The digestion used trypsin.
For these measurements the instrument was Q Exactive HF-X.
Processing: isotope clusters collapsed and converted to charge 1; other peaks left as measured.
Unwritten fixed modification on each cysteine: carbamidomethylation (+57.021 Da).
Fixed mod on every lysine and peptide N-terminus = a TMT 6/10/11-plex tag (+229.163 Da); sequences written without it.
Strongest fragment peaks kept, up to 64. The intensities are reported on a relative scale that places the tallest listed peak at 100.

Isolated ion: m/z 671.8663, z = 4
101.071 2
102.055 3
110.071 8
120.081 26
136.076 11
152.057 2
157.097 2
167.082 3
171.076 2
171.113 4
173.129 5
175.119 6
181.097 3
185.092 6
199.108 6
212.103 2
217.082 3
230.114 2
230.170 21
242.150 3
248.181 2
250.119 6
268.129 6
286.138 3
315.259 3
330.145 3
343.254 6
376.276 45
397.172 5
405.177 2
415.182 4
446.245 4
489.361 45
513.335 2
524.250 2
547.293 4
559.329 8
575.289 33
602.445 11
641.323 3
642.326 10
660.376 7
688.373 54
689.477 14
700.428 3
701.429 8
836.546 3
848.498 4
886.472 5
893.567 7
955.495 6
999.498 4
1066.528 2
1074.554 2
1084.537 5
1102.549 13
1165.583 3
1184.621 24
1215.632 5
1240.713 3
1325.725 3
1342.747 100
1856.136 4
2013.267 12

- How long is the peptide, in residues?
  20 amino acid residues.

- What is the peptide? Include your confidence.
  ESEIPTSEIQTPSYGFSLLK, probability 99%

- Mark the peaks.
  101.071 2 Q immonium
102.055 3 E immonium
110.071 8 unknown
120.081 26 F immonium
136.076 11 Y immonium
152.057 2 unknown
157.097 2 internal PS-CO
167.082 3 internal PS-H2O
171.076 2 unknown
171.113 4 internal PT-CO
173.129 5 unknown
175.119 6 unknown
181.097 3 internal PT-H2O
185.092 6 internal PS
199.108 6 internal PT
212.103 2 internal QT-H2O
217.082 3 internal SE
230.114 2 internal QT
230.170 21 intact tag
242.150 3 internal IQ
248.181 2 unknown
250.119 6 unknown
268.129 6 internal PTS-H2O
286.138 3 internal PTS
315.259 3 unknown
330.145 3 unknown
343.254 6 unknown
376.276 45 y(1)
397.172 5 unknown
405.177 2 internal PSYG
415.182 4 internal PTSE
446.245 4 b(2)
489.361 45 y(2)
513.335 2 unknown
524.250 2 unknown
547.293 4 a(3)
559.329 8 unknown
575.289 33 b(3)
602.445 11 y(3)
641.323 3 unknown
642.326 10 unknown
660.376 7 a(4)
688.373 54 b(4)
689.477 14 y(4)
700.428 3 unknown
701.429 8 unknown
836.546 3 y(5)
848.498 4 unknown
886.472 5 b(6)
893.567 7 y(6)
955.495 6 b(7)-H2O
999.498 4 unknown
1066.528 2 unknown
1074.554 2 a(8)
1084.537 5 b(8)-H2O
1102.549 13 b(8)
1165.583 3 unknown
1184.621 24 unknown
1215.632 5 b(9)
1240.713 3 y(9)
1325.725 3 unknown
1342.747 100 unknown
1856.136 4 unknown
2013.267 12 unknown

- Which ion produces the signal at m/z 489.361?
  The ion observed at m/z 489.361 is y(2). It represents the last 2 residues (LK), charge 1+.

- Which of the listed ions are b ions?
  b2, b3, b4, b6, b8 and b9.